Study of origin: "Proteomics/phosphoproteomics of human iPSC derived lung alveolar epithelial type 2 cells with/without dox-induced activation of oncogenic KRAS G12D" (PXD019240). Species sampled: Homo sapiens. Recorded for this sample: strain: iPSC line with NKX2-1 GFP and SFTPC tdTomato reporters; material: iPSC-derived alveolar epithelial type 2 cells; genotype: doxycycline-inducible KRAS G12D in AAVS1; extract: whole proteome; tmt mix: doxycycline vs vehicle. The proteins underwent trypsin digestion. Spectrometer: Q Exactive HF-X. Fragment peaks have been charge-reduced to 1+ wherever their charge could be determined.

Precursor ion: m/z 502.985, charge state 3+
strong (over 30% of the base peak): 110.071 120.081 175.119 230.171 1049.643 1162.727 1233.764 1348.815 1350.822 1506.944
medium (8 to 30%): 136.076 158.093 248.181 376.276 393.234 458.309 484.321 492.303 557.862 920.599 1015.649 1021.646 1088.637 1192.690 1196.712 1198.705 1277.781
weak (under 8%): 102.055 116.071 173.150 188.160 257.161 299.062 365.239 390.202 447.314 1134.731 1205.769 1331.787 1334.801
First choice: [+229.1629]-YVAK[+229.1629]ELAVR, almost certain, 99%
Mods: a TMT 6/10/11-plex tag on the N-terminus and a TMT 6/10/11-plex tag on K4
Bonds covered: 7 of 8
Species: Homo sapiens
Observed mass: 1505.933 Da
Peak labels: 102.06 Imm-E, 136.08 Imm-Y, 158.09 y1-NH3, 175.12 y1, 230.17 cleaved tag, 257.16 y2-NH3, 365.24 a1, 393.23 b1, 458.31 y4, 492.30 b2, 557.86 y8++, 920.60 b4, 1015.65 y7, 1021.65 a5, 1049.64 b5, 1134.73 a6, 1162.73 b6, 1205.77 a7, 1233.76 b7, 1506.94 parent